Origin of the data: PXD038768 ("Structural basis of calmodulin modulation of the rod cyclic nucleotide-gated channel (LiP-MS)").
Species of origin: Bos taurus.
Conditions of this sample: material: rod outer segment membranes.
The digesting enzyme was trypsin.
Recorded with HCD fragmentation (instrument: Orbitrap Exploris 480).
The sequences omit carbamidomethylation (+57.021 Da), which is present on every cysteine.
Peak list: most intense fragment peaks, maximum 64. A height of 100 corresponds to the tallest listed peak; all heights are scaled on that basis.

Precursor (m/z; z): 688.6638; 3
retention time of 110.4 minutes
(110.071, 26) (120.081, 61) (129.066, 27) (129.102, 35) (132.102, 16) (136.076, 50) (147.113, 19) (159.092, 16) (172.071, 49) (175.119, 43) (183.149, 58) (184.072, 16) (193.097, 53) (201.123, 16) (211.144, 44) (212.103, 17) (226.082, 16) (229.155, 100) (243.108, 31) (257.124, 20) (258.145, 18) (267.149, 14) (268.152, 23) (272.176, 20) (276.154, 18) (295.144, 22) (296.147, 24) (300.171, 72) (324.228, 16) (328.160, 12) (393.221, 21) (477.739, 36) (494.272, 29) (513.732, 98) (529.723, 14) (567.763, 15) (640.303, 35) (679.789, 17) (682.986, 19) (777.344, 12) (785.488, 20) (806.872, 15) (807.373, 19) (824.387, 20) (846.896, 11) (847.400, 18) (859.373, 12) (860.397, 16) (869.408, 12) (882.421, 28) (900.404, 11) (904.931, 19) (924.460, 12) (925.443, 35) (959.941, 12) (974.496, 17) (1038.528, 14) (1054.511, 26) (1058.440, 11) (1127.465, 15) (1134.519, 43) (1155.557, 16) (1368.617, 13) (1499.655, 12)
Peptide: GAQAAIVVYDITNTDTFAR plus a potassium ion in place of a proton (+37.956 Da), site not determined (confidence 90%)
Protein match: Ras-related protein Rab-5C (RAB5C, Q58DS9) | Taxon: Bos taurus
Peak labels: 120.081 -> immonium F, 136.076 -> immonium Y, 175.119 -> y1, 925.443 -> y8, 494.272 -> y4, 129.066 -> b2, 296.147 -> y5-H2O++, 393.221 -> y3, 824.387 -> y7, 257.124 -> b3, 682.986 -> precursor-NH3+++, 807.373 -> y7-NH3, 860.397 -> y15-NH3++, 1038.528 -> y9, 959.941 -> y17-NH3++, 328.160 -> b4